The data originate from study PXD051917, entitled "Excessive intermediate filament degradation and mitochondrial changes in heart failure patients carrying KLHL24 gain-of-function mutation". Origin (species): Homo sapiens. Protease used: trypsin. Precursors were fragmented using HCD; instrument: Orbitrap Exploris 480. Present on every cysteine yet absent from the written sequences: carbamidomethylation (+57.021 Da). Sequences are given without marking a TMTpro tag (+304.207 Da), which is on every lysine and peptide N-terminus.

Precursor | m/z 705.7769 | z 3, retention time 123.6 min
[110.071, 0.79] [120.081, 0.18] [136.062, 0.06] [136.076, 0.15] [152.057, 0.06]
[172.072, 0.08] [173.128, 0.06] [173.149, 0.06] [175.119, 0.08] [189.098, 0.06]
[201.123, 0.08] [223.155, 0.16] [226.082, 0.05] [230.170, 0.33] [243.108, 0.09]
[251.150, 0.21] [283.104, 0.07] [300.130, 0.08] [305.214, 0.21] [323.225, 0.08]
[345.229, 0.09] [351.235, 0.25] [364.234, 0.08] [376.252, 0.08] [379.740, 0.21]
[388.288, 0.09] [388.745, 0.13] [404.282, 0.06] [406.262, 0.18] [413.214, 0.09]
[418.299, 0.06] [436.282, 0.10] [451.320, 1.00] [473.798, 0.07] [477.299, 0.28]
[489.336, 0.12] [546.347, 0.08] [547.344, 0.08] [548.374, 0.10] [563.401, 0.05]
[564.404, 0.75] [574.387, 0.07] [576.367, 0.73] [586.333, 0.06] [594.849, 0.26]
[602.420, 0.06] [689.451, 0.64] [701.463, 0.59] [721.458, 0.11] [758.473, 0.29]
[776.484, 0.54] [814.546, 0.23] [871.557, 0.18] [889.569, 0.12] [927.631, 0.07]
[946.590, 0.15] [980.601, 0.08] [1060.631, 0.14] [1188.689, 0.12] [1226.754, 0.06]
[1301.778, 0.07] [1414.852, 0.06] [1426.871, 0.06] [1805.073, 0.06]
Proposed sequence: TAVISIGNQLLHLK, probability 99%
Mods: only the fixed ones
Monoisotopic mass: 2114.3073 Da
Error: +0.8 ppm
Intensity explained: 73%
Bonds covered: 13 of 13
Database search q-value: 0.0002
Neutral mass: 2114.309 Da
Stretches of unproven order: none
Fragment ions:
451.320: y1
110.071: imm(H)
564.404: y2
576.367: b3
689.451: b4
701.463: y3
776.484: b5
758.473: b5-H2O
477.299: b2
351.235: y3^2+
814.546: y4
251.150: internal-LH
305.214: intact tag
871.557: b6-H2O
406.262: b1
223.155: internal-LH-CO
946.590: b7
1060.631: b8
1188.689: b9
889.569: b6
548.374: a3
243.108: internal-NQ
413.214: internal-IGNQ
364.234: internal-LLH
300.130: internal-GNQ
201.123: internal-IS
172.072: internal-GN
1301.778: b10
927.631: y5
1414.852: b11
1426.871: y10
173.128: internal-IS-CO
1226.754: y8